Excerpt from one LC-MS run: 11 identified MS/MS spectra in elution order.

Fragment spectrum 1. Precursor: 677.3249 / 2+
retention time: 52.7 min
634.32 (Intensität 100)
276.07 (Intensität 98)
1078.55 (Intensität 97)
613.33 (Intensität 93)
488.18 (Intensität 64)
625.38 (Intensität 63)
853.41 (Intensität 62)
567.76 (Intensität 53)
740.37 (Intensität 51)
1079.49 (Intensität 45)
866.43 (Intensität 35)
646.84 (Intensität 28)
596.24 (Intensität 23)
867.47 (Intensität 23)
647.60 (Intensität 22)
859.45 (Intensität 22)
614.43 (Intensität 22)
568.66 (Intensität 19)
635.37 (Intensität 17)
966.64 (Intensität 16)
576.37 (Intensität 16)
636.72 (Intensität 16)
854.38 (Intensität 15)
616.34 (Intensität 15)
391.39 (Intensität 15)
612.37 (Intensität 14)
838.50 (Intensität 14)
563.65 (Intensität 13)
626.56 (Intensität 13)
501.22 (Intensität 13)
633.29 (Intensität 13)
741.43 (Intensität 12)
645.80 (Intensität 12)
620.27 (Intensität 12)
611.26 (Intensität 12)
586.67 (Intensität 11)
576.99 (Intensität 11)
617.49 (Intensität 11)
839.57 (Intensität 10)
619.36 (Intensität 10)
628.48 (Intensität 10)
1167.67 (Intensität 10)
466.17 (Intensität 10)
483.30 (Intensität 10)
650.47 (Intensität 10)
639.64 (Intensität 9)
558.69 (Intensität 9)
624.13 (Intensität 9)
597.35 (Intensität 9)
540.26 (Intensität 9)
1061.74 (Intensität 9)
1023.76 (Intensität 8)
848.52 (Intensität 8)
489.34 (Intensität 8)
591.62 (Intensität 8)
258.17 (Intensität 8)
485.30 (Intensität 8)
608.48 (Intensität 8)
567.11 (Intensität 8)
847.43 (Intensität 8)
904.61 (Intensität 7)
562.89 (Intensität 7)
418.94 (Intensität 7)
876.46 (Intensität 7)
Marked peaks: y2+ = 276.07, b10+ = 1078.55, y4+ = 488.18, y5+ = 625.38, y7+ = 853.41, y6+ = 740.37, b10+ M+1 = 1079.49, b8+ = 866.43, b8+ M+1 = 867.47, y8+ = 966.64, y10++ = 576.37, y7+ M+1 = 854.38, y3+ = 391.39, y5+ M+1 = 626.56, b5+ = 501.22, y6+ M+1 = 741.43, b5-H2O+ = 483.30, y9+ = 1023.76, b8-H2O+ = 848.52, y4+ M+1 = 489.34, y2-H2O+ = 258.17
Best hit: SDQGLIDHPDTR [0.99]

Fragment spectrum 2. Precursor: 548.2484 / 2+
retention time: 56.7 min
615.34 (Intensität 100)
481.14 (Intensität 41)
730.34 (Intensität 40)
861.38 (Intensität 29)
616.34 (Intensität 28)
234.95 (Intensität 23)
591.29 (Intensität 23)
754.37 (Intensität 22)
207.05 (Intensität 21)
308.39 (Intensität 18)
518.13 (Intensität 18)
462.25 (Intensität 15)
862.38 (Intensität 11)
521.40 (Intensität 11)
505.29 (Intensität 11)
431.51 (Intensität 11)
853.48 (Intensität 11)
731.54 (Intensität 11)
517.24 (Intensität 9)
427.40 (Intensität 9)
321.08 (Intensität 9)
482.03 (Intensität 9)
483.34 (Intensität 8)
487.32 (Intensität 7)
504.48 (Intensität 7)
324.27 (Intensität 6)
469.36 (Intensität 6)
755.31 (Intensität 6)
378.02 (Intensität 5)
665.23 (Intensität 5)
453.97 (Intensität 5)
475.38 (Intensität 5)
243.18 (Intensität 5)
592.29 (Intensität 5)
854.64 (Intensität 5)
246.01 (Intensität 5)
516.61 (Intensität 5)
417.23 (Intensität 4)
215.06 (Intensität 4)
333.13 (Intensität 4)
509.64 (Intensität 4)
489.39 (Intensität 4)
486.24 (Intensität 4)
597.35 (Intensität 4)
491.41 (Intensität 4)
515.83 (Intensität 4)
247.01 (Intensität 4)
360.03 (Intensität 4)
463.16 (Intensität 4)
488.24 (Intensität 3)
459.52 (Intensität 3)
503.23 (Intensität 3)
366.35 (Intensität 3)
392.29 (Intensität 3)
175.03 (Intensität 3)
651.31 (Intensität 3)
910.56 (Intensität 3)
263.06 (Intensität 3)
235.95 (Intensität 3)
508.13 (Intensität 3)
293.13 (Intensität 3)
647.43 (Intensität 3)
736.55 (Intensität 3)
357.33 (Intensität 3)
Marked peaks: y6+ = 615.34, b4+ = 481.14, y7+ = 730.34, y8+ = 861.38, y6+ M+1 = 616.34, b2+ = 234.95, a2+ = 207.05, y6++ = 308.39, y5+ = 518.13, y8+ M+1 = 862.38, y8++ = 431.51, y7+ M+1 = 731.54, b4+ M+1 = 482.03, y4+ = 417.23, y2-NH3+ = 215.06, y6-H2O+ = 597.35, y1+ = 175.03
Best hit: YAMDPTGQGR [0.99]

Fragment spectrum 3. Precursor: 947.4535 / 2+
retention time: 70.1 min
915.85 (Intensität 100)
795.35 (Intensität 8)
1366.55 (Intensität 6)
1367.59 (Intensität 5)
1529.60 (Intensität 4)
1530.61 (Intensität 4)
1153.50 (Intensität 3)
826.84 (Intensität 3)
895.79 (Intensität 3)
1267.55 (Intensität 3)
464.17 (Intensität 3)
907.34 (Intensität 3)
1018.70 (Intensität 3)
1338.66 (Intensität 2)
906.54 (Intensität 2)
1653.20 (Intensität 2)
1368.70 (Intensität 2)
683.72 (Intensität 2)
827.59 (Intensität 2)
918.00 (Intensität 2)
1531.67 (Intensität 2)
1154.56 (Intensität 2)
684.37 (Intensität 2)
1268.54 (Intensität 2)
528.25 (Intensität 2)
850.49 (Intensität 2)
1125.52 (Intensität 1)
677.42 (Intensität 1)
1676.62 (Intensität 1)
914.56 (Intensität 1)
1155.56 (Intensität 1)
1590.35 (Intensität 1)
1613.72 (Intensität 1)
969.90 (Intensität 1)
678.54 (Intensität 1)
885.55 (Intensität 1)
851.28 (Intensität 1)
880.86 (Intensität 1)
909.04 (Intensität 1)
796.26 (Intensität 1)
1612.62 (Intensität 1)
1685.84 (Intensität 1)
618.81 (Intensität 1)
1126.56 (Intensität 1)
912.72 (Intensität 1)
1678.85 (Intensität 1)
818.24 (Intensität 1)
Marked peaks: b12+ = 1366.55, b12+ M+1 = 1367.59, b13+ = 1529.60, b13+ M+1 = 1530.61, b10+ = 1153.50, y14++ = 826.84, b11+ = 1267.55, b10+ M+1 = 1154.56, b11+ M+1 = 1268.54
Best hit: [Acetyl]-AQPAELSREENVYM[Oxidation]AK [0.90]

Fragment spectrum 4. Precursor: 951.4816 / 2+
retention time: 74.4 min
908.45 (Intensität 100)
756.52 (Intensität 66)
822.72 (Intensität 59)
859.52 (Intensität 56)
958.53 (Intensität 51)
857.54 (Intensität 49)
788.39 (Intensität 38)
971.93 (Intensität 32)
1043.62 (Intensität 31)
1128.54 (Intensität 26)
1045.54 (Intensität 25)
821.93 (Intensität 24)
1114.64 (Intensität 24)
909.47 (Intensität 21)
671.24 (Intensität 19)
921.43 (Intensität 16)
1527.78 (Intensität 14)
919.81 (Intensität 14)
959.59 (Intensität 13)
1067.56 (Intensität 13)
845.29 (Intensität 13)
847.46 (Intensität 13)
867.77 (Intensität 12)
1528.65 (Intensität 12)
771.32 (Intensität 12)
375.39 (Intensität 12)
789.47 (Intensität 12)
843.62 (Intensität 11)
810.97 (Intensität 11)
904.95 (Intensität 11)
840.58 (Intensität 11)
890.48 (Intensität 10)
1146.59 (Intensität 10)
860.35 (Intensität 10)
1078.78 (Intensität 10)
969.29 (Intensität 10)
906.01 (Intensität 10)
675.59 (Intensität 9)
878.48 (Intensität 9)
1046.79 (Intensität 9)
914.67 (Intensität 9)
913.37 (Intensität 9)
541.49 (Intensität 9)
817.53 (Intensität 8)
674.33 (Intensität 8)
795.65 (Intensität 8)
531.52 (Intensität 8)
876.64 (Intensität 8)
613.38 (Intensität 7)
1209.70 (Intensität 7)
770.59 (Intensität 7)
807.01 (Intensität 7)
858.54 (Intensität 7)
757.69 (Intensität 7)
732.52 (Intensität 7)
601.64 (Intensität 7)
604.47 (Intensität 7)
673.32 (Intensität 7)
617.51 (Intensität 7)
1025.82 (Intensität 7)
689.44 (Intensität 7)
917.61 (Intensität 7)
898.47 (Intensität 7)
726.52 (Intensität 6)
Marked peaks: y7+ = 756.52, b10+ or y18++ = 859.52, b11+ = 958.53, y8+ = 857.54, b9+ = 788.39, y10+ = 1043.62, b13-H2O+ = 1128.54, b12+ = 1045.54, y11+ = 1114.64, b17+ = 1527.78, b11+ M+1 = 959.59, b17+ M+1 = 1528.65, y3+ = 375.39, b9+ M+1 = 789.47, b13+ = 1146.59, b9-H2O+ = 770.59, y8+ M+1 = 858.54, y7+ M+1 = 757.69, b8+ = 689.44
Best hit: [Acetyl]-AAATSSSAVAVSTPQGVAER [0.90]

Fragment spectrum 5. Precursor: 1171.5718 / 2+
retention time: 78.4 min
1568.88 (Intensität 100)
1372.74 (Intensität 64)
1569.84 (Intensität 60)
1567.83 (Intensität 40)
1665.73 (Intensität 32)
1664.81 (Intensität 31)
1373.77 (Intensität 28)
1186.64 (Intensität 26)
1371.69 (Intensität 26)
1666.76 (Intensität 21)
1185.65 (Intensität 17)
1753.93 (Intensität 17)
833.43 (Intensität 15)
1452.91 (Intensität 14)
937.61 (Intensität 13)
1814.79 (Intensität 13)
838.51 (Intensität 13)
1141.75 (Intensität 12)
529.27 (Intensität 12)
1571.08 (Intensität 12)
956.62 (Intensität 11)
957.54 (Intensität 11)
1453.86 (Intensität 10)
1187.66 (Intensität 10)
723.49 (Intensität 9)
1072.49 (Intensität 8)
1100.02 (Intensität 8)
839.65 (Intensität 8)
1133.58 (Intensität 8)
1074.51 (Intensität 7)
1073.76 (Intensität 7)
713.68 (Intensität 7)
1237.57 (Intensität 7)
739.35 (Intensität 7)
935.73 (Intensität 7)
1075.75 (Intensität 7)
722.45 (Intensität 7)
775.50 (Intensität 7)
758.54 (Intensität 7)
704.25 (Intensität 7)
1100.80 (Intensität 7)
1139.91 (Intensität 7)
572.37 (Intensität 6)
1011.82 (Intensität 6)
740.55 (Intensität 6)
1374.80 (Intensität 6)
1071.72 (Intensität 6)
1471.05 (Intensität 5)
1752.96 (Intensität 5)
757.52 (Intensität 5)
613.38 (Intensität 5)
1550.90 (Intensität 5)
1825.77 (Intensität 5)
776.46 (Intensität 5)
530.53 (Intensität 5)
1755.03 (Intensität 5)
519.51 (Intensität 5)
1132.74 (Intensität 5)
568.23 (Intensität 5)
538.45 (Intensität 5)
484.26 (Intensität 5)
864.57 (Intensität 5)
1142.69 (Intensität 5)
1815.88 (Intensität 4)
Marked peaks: y14+ = 1567.83, y12+ = 1371.69, y11+ = 1185.65, y5+ = 529.27, y9+ = 956.62, b6-H2O+ = 572.37, y10+ = 1071.72, y16+ = 1752.96, b8-H2O+ = 757.52
Best hit: TTTTNAGQPVWNDNEALTVGPR [0.90]

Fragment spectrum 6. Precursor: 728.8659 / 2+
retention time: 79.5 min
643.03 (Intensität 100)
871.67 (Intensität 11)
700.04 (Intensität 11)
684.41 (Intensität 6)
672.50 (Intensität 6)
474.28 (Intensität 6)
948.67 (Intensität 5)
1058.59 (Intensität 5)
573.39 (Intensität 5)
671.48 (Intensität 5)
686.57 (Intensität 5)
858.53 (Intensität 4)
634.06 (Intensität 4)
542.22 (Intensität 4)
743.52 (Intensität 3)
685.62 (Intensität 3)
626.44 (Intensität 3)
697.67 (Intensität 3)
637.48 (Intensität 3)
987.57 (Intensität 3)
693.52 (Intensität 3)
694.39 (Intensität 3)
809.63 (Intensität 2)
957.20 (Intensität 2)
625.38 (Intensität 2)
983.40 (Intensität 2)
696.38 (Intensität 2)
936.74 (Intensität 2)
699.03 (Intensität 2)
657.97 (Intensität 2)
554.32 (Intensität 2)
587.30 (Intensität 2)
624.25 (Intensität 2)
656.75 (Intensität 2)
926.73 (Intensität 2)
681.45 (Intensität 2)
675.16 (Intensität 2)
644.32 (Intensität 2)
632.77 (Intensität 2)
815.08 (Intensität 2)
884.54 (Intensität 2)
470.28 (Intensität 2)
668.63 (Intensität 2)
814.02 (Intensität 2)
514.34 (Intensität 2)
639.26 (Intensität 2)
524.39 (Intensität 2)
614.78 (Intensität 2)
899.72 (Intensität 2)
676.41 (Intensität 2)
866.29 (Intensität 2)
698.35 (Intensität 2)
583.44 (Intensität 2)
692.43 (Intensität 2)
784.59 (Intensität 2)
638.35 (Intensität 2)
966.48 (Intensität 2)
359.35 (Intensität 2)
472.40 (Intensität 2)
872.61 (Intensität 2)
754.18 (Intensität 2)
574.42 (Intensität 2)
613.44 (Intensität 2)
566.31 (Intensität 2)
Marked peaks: y12++ = 643.03, y6+ = 672.50, y4+ = 474.28, y10+ = 1058.59, y5+ = 573.39, y8+ = 858.53, y7+ = 743.52, y9+ = 987.57, b10+ = 983.40, b7-H2O+ = 696.38, y5+ M+1 = 574.42
Best hit: TAPEAEDAVVDALR [0.99]

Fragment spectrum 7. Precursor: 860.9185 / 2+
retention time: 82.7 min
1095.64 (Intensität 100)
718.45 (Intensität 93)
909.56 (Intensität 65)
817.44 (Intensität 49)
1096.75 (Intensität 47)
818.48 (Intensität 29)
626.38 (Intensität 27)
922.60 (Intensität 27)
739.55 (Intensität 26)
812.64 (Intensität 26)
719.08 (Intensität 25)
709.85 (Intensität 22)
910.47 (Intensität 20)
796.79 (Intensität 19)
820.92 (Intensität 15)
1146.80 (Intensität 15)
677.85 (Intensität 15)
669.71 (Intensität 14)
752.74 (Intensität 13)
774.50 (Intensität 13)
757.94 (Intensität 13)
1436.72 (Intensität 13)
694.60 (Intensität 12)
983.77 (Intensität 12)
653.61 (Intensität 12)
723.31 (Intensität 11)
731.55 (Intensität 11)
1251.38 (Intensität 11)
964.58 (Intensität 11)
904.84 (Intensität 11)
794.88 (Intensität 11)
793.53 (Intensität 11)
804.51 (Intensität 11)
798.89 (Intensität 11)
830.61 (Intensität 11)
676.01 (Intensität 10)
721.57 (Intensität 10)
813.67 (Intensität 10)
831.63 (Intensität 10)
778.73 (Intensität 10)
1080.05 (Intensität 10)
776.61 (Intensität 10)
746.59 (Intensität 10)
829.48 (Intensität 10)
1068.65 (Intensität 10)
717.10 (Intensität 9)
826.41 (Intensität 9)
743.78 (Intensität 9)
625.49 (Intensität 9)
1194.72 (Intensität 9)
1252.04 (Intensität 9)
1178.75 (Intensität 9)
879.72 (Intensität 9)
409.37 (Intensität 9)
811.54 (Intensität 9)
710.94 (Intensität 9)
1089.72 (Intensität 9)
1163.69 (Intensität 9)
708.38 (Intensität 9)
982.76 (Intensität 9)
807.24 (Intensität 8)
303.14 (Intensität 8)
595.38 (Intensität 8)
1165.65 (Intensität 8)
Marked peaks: y9+ = 1095.64, y13++ = 718.45, y8+ = 909.56, b7+ = 626.38, y6+ = 739.55, b8+ = 812.64, y8+ M+1 = 910.47, b10-H2O+ = 964.58, b8+ M+1 = 813.67, y5+ = 625.49, y10+ = 1194.72, y3+ = 409.37, y15++ = 811.54, b10+ = 982.76
Best hit: VGEPSGVWGINTDYAR [0.99]

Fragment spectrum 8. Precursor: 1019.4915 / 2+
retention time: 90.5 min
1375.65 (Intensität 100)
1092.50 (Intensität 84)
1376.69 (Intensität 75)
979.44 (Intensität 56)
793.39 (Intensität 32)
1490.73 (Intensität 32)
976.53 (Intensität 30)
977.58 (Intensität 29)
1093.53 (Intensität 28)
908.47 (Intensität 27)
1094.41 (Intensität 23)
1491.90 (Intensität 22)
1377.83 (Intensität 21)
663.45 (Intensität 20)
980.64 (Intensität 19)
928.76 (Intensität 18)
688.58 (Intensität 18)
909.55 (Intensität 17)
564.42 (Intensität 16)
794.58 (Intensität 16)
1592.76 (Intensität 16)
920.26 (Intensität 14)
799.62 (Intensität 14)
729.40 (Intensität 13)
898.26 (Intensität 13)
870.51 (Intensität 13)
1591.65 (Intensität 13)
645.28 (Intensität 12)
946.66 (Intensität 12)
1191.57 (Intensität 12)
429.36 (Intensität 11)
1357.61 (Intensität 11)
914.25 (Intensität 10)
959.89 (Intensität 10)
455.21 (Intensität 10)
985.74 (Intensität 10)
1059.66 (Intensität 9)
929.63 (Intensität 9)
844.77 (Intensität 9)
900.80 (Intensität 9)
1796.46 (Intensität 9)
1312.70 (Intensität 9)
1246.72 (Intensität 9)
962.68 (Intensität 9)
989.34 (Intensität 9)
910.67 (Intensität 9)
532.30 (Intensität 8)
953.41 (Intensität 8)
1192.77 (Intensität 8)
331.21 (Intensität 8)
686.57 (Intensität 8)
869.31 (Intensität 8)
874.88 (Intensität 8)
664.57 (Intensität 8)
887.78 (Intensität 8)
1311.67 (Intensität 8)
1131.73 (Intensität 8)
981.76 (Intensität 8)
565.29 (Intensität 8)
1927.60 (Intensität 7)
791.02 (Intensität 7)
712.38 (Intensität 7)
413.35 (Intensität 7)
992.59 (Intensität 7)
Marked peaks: y13+ = 1375.65, y10+ = 1092.50, y13+ M+1 = 1376.69, y9+ = 979.44, y7+ = 793.39, y14+ = 1490.73, y10+ M+1 = 1093.53, y8+ = 908.47, y14+ M+1 = 1491.90, b6+ = 663.45, y9+ M+1 = 980.64, y13++ = 688.58, y8+ M+1 = 909.55, y4+ = 564.42, y7+ M+1 = 794.58, y15+ = 1591.65, b6-H2O+ = 645.28, b9+ = 946.66, y11+ = 1191.57, b4-H2O+ = 429.36, y13-H2O+ = 1357.61, b10+ = 1059.66, b3-NH3+ = 331.21, b6+ M+1 = 664.57, y4+ M+1 = 565.29
Best hit: FLSVTDPSVLADGGDM[Oxidation]EIR [0.99]

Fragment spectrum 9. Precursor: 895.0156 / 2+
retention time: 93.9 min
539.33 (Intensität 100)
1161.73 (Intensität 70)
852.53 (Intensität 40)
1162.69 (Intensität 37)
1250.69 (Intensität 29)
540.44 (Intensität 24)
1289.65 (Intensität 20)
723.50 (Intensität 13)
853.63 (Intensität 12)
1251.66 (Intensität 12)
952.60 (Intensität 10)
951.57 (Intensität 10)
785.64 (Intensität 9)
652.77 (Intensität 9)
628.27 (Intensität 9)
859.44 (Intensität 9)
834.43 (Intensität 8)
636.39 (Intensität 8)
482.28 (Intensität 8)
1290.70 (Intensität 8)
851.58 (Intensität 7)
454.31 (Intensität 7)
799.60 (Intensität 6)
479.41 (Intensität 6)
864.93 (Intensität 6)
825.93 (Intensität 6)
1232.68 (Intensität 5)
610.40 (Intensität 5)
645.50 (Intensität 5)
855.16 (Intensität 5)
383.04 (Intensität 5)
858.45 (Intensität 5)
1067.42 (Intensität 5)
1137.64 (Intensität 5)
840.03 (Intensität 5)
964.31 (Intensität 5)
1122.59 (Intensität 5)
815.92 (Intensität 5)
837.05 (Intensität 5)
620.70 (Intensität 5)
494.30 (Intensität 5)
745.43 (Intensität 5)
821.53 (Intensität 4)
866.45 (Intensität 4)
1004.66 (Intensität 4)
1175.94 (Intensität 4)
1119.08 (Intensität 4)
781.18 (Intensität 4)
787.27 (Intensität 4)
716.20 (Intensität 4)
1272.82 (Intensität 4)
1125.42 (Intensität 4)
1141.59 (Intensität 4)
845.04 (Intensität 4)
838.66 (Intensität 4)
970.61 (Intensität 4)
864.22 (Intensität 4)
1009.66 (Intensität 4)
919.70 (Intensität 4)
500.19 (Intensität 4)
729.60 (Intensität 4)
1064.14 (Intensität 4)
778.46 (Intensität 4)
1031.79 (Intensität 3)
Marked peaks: y5+ = 539.33, y11+ = 1161.73, y8+ = 852.53, y11+ M+1 = 1162.69, b12+ = 1250.69, y5+ M+1 = 540.44, y12+ = 1289.65, y7+ = 723.50, y8+ M+1 = 853.63, b12+ M+1 = 1251.66, y9+ = 951.57, b6+ = 628.27, y8-H2O+ = 834.43, y12-H2O++ = 636.39, b5-H2O+ = 482.28, y12+ M+1 = 1290.70, b12-H2O+ = 1232.68, b6-H2O+ = 610.40, y12++ = 645.50, b11+ = 1137.64, y12-NH3+ = 1272.82, b5+ = 500.19
Best hit: ELTGVQPLVEALPPVAR [0.90]

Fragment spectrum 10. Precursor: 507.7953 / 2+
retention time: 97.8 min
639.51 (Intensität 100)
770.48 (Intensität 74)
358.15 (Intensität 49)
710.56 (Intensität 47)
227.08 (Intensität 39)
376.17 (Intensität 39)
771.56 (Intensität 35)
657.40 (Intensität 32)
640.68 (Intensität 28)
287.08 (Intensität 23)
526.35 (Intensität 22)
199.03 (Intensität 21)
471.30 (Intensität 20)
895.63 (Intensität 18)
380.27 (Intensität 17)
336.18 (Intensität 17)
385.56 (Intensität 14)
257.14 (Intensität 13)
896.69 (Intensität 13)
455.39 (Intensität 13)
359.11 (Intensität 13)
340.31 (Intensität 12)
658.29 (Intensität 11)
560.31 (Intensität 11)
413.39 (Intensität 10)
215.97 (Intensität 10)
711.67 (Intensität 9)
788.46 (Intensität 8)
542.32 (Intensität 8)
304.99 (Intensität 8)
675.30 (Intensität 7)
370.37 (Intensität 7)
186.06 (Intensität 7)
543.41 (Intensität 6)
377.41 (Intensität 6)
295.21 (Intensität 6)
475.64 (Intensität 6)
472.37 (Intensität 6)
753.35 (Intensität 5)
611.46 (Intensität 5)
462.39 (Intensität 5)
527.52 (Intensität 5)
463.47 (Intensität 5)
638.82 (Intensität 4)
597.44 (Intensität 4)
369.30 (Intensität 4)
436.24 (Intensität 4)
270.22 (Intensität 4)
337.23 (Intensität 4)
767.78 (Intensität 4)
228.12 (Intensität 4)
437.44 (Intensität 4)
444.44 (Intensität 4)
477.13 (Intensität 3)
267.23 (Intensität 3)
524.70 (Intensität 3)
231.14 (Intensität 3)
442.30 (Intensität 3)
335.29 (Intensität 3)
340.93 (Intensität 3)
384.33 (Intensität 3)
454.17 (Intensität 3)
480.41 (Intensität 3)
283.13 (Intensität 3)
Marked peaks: b6+ = 639.51, b7+ = 710.56, b2+ = 227.08, y4+ = 376.17, b6+ M+1 = 640.68, y3-H2O+ = 287.08, b5+ = 526.35, a2+ = 199.03, y5-H2O+ = 471.30, b9+ = 895.63, b9+ M+1 = 896.69, b4+ = 455.39, b3+ = 340.31, y6+ = 560.31, b7+ M+1 = 711.67, y8+ = 788.46, y6-H2O+ = 542.32, y7+ = 675.30, a6+ = 611.46, b5+ M+1 = 527.52, y2-NH3+ = 231.14
Best hit: LLIDALAGQT [0.99]

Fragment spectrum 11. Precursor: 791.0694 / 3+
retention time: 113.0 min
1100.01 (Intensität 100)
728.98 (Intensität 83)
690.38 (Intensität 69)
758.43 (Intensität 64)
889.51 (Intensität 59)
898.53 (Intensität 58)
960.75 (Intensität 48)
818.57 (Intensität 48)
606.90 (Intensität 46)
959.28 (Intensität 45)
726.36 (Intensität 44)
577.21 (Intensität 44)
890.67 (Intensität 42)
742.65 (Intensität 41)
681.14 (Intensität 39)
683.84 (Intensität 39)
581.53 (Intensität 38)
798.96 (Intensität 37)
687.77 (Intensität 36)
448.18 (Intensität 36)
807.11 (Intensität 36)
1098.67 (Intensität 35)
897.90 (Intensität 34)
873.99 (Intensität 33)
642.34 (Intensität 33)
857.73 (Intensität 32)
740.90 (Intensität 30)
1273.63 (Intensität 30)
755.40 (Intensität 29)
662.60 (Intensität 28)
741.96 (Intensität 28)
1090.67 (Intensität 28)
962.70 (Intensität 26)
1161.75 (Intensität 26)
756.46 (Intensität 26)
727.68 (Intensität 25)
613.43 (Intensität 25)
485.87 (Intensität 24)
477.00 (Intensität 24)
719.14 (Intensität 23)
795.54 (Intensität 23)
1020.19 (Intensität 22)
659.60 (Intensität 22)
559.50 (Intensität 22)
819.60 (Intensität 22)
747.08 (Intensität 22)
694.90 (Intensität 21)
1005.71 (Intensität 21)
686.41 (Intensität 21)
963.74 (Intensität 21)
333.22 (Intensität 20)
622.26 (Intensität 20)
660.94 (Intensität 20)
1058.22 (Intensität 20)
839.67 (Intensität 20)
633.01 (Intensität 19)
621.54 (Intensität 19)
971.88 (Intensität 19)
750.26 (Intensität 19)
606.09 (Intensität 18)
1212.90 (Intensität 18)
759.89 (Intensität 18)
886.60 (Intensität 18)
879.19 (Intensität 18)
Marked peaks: y6+ = 690.38, y8+ = 889.51, y9+ = 960.75, y7+ = 818.57, b8+ = 726.36, y5+ = 577.21, y8+ M+1 = 890.67, y4+ = 448.18, b11+ = 1098.67, b18++ = 897.90, b13++ = 642.34, y12+ = 1273.63, b19++ = 962.70, b20++ = 1020.19, y7+ M+1 = 819.60, y3+ = 333.22, b13-H2O++ = 633.01
Best hit: QIADVAGAMLQIAEAAQLEDGTR [0.90]

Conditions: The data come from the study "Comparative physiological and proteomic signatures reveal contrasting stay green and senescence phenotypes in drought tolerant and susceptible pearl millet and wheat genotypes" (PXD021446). The study's record names Triticum aestivum and [Pennisetum] glaucum subsp. monodii. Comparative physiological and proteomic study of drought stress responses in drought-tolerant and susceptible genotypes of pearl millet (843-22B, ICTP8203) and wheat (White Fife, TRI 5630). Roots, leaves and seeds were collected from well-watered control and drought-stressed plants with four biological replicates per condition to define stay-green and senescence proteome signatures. Sample details: extract: total protein, SDS-PAGE pre-fractionated, in-gel tryptic digest. The digesting enzyme was trypsin. Fragmentation was carried out by CID, with LTQ Orbitrap Elite as the instrument. Expect fragment mass errors of up to 0.5 m/z.